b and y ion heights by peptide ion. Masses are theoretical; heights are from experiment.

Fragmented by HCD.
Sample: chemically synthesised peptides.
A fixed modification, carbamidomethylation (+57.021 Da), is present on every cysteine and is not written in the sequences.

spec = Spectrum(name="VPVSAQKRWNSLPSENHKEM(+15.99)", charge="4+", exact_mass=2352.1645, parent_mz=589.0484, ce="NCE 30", masses=[166.053,197.128,280.628,295.096,296.197,337.650,423.191,494.214,627.341,633.976,657.655,674.293,683.883,686.666,719.688,752.039,890.367,987.420,1029.495], heights=[12,46,8,4,8,15,12,46,4,4,12,8,8,100,73,65,8,27,4], ann=["y1+","b2+","y4++","y2+","b3+","y5++","y3+","y8++","b11++","y15+++","y16+++","y5+","b12++","y17+++","y18+++","y19+++","y7+","y8+","y17++"])

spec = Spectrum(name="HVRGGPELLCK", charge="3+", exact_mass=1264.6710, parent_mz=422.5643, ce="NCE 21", masses=[147.113,197.121,237.135,254.143,267.159,302.669,307.143,367.191,380.207,420.228,423.733,480.275,507.279,515.279,560.290,564.813,662.354,733.374,759.407,846.458,959.542], heights=[31,2,8,6,2,7,25,34,6,15,100,80,4,36,41,87,4,7,2,15,10], ann=["y1+","b3++","b2+","b5++","y4++","b6++","y2+","b7++","y6++","y3+","b8++","b9++","b5+","y9++","b10++","y10++","y5+","b7+","y6+","b8+","b9+"])

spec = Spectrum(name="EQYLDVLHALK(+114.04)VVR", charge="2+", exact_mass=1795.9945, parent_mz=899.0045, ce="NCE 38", masses=[175.119,258.108,274.187,373.256,421.172,468.791,615.394,728.478,799.515,936.574,1049.658,1148.726,1263.753,1376.837,1539.901], heights=[23,57,9,8,14,11,11,24,63,100,65,40,60,28,14], ann=["y1+","b2+","y2+","y3+","b3+","y7++","y4+","y5+","y6+","y7+","y8+","y9+","y10+","y11+","y12+"])

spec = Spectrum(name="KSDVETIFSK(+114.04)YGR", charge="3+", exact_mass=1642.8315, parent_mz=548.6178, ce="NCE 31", masses=[175.119,216.134,232.140,319.174,330.664,331.161,362.690,395.204,430.230,436.225,492.767,559.272,637.342,660.320,724.374,773.404,871.442,920.472,984.526,1007.504,1085.574,1214.616], heights=[5,3,15,6,5,4,16,48,8,34,2,17,31,57,100,48,91,8,9,3,3,3], ann=["y1+","b2+","y2+","y4++","b6++","b3+","y5++","y3+","b4+","y6++","y7++","b5+","y4+","b6+","y5+","b7+","y6+","b8+","y7+","b9+","y8+","y9+"])

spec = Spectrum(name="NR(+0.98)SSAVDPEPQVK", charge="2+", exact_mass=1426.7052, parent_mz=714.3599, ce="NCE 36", masses=[147.113,246.181,272.135,349.198,359.167,374.240,471.293,600.335,697.388,812.415,911.483,982.520,1069.552,1156.584], heights=[3,7,18,2,5,2,100,3,83,19,10,6,9,17], ann=["y1+","y2+","b2+","y6++","b3+","y3+","y4+","y5+","y6+","y7+","y8+","y9+","y10+","y11+"])

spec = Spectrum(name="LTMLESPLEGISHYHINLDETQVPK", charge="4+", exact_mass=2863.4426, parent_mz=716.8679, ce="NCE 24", masses=[215.139,244.166,346.180,459.264,572.340,588.306,617.651,660.666,675.338,728.875,730.711,759.722,797.405,802.736,816.410,840.431,840.921,841.413,854.922,884.111,897.463,917.793,925.973,968.485,990.495,1043.537,1047.037,1082.541,1095.563,1139.079,1156.621,1203.600,1260.142], heights=[44,11,9,4,1,4,3,3,3,1,34,53,17,59,3,57,9,21,3,100,3,26,14,1,9,7,3,3,26,16,3,14,3], ann=["b2+","y2+","b3+","b4+","y5+","b5+","y16+++","y17+++","b6+","y12++","y19+++","y20+++","y13++","y21+++","y7+","y22+++","y14++","b22+++","b15++","y23+++","y15++","y24+++","y16++","b17++","y17++","y9+","y18++","b19++","y19++","y20++","y10+","y21++","y22++"])

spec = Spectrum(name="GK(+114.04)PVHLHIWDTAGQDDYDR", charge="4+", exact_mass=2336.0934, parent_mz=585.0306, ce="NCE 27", masses=[175.119,227.108,284.622,290.146,300.167,342.135,406.164,433.232,434.675,442.248,453.209,466.914,496.288,498.791,509.600,568.236,591.830,633.347,649.344,683.263,699.867,735.386,746.431,763.897,811.322,827.926,868.343,883.490,885.440,939.380,942.953,996.574], heights=[11,1,1,14,16,3,6,6,4,6,36,7,1,9,3,43,7,2,31,100,56,45,2,35,12,6,31,6,2,3,2,8], ann=["y1+","y3++","y4++","y2+","b2+","y5++","y6++","b10+++","y7++","b7++","y3+","b11+++","b4+","b8++","b13+++","y4+","b9++","b5+","b10++","y5+","b11++","b12++","b6+","b13++","y6+","b14++","y7+","b7+","b15++","y8+","b16++","b8+"])

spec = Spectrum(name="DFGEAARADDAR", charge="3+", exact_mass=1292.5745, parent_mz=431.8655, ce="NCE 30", masses=[175.119,246.156,263.103,320.124,352.178,361.183,387.696,423.215,487.736,516.247,547.247,589.781], heights=[10,71,6,2,1,7,4,19,9,100,3,3], ann=["y1+","y2+","b2+","b3+","y6++","y3+","y7++","y8++","y9++","y10++","y5+","y11++"])

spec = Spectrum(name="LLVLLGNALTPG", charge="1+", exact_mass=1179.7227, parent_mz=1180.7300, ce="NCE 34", masses=[173.092,227.175,274.140,326.244,439.328,552.412,609.433,723.476,794.513], heights=[7,62,5,100,43,8,4,3,18], ann=["y2+","b2+","y3+","b3+","b4+","b5+","b6+","b7+","b8+"])

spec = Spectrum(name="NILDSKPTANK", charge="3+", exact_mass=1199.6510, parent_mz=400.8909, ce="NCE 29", masses=[147.113,228.134,261.156,329.698,341.218,373.214,430.727,456.245,487.269,530.293,658.388,745.420,860.447], heights=[19,31,5,96,6,77,43,4,41,3,100,64,57], ann=["y1+","b2+","y2+","y6++","b3+","y7++","y8++","b4+","y9++","y5+","y6+","y7+","y8+"])